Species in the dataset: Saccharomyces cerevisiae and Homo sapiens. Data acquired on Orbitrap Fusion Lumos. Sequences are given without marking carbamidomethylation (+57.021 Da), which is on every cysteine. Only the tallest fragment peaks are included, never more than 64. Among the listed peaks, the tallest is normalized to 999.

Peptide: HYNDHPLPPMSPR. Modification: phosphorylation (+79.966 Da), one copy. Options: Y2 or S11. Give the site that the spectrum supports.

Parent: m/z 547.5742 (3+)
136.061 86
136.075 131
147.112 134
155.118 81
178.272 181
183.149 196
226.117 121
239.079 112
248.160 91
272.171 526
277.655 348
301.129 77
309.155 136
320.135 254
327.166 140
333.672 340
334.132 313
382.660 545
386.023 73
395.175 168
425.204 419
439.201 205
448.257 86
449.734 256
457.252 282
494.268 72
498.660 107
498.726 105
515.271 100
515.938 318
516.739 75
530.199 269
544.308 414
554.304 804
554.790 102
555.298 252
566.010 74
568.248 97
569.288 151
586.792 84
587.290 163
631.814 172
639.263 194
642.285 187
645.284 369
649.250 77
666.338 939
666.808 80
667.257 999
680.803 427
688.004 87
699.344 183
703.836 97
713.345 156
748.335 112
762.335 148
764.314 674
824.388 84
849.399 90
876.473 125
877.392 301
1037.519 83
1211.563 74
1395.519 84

HYNDHPLPPMS[Phospho]PR, modified at S11. The assignment to S11 agrees with b6^2 at 382.660, b5 at 667.257 and b6 at 764.314, while the assignment to Y2 does not.

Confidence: secure
Peaks accounted for:
imm Y 136.075
y2 272.171
b2 301.129
y6-H3PO4^2 333.672
b5^2 334.132
b6^2 382.660
b7^2 439.201
b4 530.199
y5-H3PO4 569.288
a5 639.263
b5-H2O 649.250
y6-H3PO4 666.338
b5 667.257
b6 764.314
a7 849.399
y8-H3PO4 876.473
b7 877.392